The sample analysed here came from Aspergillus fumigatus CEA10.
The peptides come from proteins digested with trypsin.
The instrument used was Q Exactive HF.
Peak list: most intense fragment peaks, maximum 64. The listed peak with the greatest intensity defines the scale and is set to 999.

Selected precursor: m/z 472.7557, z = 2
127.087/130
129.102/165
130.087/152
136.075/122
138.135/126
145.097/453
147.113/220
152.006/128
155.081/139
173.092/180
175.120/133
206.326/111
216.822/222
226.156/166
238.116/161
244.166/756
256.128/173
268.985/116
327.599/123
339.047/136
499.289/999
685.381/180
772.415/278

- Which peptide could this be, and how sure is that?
  ATSSVPSAPK, probability 99%

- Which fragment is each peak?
  y1 at 147.113 | y2 at 244.166 | y5 at 499.289 | y7 at 685.381 | y8 at 772.415 | b2 at 173.092 | y1-H2O at 129.102 | y1-NH3 at 130.087 | y2-H2O at 226.156 | b2-H2O at 155.081 | a2 at 145.097 | internal PSA-H2O at 238.116 | internal PSA at 256.128